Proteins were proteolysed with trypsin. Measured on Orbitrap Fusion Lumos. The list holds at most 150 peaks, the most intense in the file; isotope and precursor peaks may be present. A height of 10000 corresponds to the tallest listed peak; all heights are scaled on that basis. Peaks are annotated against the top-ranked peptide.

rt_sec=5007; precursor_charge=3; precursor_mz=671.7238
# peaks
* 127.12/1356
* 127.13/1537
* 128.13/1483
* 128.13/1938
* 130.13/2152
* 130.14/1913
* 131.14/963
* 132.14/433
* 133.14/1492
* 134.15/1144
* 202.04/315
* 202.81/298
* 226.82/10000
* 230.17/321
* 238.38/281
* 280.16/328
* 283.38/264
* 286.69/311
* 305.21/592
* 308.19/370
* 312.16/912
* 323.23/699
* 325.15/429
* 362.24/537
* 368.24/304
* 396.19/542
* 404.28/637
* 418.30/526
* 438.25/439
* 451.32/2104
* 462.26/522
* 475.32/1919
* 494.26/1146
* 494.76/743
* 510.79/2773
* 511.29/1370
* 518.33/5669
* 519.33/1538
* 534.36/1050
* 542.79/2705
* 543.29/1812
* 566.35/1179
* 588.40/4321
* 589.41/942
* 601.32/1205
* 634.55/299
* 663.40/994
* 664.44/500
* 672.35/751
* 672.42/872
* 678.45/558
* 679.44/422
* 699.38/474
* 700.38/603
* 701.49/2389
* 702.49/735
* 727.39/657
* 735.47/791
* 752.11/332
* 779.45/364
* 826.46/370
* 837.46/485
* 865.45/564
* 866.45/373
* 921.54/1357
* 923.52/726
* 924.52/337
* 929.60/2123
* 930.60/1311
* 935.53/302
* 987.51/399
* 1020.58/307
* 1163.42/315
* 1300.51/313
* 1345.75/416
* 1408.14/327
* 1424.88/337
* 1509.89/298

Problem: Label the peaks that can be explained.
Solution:
ion	m/z
reporter ion	127.12
reporter ion	127.13
reporter ion	128.13
reporter ion	128.13
reporter ion	130.13
reporter ion	130.14
reporter ion	131.14
reporter ion	132.14
reporter ion	133.14
reporter ion	134.15
whole tag	305.21
b1	362.24
y1	451.32
y5-CH4SO++	462.26
b2	475.32
y5++	494.26
y5++ isotope	494.76
y6-CH4SO++	510.79
y6-CH4SO++ isotope	511.29
y2-CH4SO	534.36
y6++	542.79
y6++ isotope	543.29
b3	588.40
b3 isotope	589.41
y3-CH4SO	663.40
b4	701.49
b4 isotope	702.49
y3	727.39
y11++	826.46
y5-CH4SO	923.52
y5-CH4SO isotope	924.52
b6	929.60
b6 isotope	930.60
y5	987.51

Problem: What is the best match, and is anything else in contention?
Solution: [TMTpro]-GLILIDPPYEM[Oxidation]K[TMTpro]
Probability: 0.99